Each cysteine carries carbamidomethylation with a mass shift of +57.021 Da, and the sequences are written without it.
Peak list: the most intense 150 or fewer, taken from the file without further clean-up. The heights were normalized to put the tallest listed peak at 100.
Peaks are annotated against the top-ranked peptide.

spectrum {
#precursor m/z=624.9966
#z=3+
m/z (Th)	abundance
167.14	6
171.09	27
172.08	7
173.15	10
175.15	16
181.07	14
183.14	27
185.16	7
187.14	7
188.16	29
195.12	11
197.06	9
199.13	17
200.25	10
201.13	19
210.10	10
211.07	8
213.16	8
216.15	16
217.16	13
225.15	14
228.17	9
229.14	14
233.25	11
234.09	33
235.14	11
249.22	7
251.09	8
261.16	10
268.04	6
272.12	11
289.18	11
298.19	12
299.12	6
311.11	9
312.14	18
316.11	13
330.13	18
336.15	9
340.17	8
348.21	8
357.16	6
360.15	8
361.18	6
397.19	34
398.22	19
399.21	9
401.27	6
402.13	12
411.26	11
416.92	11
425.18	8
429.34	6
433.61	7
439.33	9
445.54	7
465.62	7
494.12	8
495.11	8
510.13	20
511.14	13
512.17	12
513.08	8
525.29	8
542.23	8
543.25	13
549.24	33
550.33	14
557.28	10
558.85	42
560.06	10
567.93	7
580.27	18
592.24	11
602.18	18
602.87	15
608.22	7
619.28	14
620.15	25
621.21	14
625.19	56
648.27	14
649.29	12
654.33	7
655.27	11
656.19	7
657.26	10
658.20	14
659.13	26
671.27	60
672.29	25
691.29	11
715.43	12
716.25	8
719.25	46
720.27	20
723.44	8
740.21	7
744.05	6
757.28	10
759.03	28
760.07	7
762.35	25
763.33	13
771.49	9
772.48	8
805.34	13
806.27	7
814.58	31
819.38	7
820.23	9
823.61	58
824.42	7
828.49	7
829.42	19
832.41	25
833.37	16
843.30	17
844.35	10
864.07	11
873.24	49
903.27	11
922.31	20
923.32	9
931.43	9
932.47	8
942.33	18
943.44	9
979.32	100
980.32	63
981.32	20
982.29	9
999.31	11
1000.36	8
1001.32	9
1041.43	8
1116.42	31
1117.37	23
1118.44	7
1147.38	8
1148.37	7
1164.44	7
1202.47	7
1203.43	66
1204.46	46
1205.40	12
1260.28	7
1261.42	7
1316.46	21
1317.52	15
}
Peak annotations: 979.32 (y8) | 1203.43 (y10) | 980.32 (y8 iso1) | 823.61 (y14++) | 873.24 (y15++) | 1204.46 (y10 iso1) | 558.85 (y9++) | 549.24 (y4) | 1116.42 (y9) | 759.03 (y13++) | 762.35 (y6) | 1117.37 (y9 iso1) | 1316.46 (y11) | 922.31 (y7) | 602.18 (y10++) | 175.15 (y1) | 1317.52 (y11 iso1) | 648.27 (y5) | 550.33 (y4 iso1) | 763.33 (y6 iso1) | 402.13 (y3) | 715.43 (y12++) | 289.18 (y2) | 557.28 (b5) | 757.28 (b7) | 210.10 (b2-H2O) | 923.32 (y7 iso1) | 340.17 (b3-NH3) | 357.16 (b3)
Matches:
- KVESIISHGCNVFINR 0.99
Modifications: only the fixed ones
Chemical formula: C81H133N25O24S
Precursor mass error: +0.2 ppm
Order not fixed by the main ion series: none

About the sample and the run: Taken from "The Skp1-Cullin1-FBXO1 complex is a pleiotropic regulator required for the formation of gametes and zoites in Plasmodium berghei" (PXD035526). organism=Plasmodium berghei anka. The study examines the role of the SKP1/Cullin1/FBXO1 E3 ubiquitin ligase complex across Plasmodium berghei development. These runs are anti-HA co-immunoprecipitations of HA-tagged complex components (for example RBX1, SKP1, FBXO1, FBXL2, CDPK1) from purified gametocytes or ookinetes, compared with untagged wild-type controls, to identify interacting proteins. Conditions of this sample: strain: ANKA; extract: anti-HA co-immunoprecipitation. Low-resolution MS/MS; allow 0.5 m/z on fragment masses.